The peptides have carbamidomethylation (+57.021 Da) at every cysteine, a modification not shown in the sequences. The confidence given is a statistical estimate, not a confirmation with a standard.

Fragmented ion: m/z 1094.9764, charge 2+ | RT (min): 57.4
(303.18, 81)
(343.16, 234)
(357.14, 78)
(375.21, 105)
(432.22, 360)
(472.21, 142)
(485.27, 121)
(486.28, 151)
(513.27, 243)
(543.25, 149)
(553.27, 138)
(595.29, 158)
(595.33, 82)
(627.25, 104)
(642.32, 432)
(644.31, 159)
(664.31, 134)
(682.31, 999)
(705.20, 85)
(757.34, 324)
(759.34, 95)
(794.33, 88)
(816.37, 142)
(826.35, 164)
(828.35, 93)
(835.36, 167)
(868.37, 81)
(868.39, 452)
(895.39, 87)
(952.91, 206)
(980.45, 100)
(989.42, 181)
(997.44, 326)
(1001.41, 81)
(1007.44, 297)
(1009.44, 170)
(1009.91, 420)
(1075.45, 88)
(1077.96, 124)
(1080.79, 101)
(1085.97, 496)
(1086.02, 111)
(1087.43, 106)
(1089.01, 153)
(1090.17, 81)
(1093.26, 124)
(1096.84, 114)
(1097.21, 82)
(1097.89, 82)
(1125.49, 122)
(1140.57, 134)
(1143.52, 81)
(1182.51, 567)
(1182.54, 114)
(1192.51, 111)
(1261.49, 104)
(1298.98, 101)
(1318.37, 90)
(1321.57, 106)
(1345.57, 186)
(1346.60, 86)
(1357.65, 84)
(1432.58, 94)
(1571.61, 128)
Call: AVNDLEDSYGQEWSYEQR (confident)
Formula: C94H133N25O36
Monoisotopic mass: 2187.9345 Da
Mass error: +1.7 ppm
Cleavages seen: 15 of 17
Assigned peaks: y5 = 682.31, y9 = 1182.51, prec-H2O++ = 1085.97, y6 = 868.39, b6 = 642.32, y16++ = 1009.91, y3 = 432.22, y7 = 997.44, b7 = 757.34, b9 = 1007.44, b5 = 513.27, y15++ = 952.91, y10 = 1345.57, b9-H2O = 989.42, b8-H2O = 826.35, y4 = 595.29, int NDLE = 472.21, y5-H2O = 664.31, y8 = 1125.49, a5 = 485.27, b11 = 1192.51, b12 = 1321.57, y14++ = 895.39, y2 = 303.18, y16-NH3++ = 1001.41

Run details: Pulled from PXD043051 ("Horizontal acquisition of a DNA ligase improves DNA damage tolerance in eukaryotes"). The origin of the sample is Adineta vaga. Sample details: material: whole animal soluble protein extract. The protease here was trypsin. Mass spectrometer: timsTOF Pro.